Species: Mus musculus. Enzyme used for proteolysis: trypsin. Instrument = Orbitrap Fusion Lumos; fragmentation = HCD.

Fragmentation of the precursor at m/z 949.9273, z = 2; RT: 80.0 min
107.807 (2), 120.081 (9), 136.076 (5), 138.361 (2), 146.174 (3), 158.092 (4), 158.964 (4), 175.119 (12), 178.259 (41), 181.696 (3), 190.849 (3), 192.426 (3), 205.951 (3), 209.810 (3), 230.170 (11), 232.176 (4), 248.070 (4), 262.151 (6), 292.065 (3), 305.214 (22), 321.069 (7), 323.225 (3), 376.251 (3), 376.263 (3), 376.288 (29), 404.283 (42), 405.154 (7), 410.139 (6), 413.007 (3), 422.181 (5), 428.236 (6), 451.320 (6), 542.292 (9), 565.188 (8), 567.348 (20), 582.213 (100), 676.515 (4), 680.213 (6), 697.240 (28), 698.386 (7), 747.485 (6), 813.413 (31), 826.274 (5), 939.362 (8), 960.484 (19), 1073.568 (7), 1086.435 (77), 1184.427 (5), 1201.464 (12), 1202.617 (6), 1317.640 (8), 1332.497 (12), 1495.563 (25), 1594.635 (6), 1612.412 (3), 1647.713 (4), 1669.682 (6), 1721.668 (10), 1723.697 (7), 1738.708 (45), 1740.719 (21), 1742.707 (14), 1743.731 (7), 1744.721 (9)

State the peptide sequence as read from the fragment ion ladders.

The precursor is at m/z 949.9273, its charge is 2+, and its neutral mass is 1897.840 Da.

For the y series, read from the C-terminus and start from water plus a proton (19.018):
y1 175.119: +156.101 = R
y2 262.151: +87.032 = S
y3 422.181: +160.030 = C(+57.02)
y4 582.213: +160.032 = C(+57.02)
y5 697.240: +115.027 = D
y6 826.274: +129.034 = E
y7 939.362: +113.088 = L/I
y8 1086.435: +147.073 = F
y9 1201.464: +115.029 = D
y10 1332.497: +131.033 = M
y11 1495.563: +163.066 = Y
Interval from the last y ion to the full peptide (MH+): 403.28 = V with the terminal +304.21

b ladder, read from the N-terminal end, beginning with a proton (1.007):
b1 404.283: +403.276 = V with the terminal +304.21
b2 567.348: +163.065 = Y
b3 698.386: +131.038 = M
b4 813.413: +115.027 = D
b5 960.484: +147.071 = F
b6 1073.568: +113.084 = L/I
b7 1202.617: +129.049 = E
b8 1317.640: +115.023 = D

Assigned peptide (tmtpro)-VYMDFLEDC(cam)C(cam)SR, theoretical mass 1897.833 Da. The steps do not tell L from I, so the letters chosen there are not shown by the ladders.

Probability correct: 99%
Annotated peaks: 120.081: imm. F; 136.076: imm. Y; 158.092: y(1)-NH3; 175.119: y(1); 248.070: internal C(cam)S; 262.151: y(2); 305.214: whole tag; 321.069: internal C(cam)C(cam); 376.288: a(1); 404.283: b(1); 405.154: y(3)-NH3; 410.139: internal YMD; 422.181: y(3); 565.188: y(4)-NH3; 567.348: b(2); 582.213: y(4); 680.213: y(5)-NH3; 697.240: y(5); 698.386: b(3); 813.413: b(4); 826.274: y(6); 939.362: y(7); 960.484: b(5); 1073.568: b(6); 1086.435: y(8); 1184.427: y(9)-NH3; 1201.464: y(9); 1202.617: b(7); 1317.640: b(8); 1332.497: y(10); 1495.563: y(11)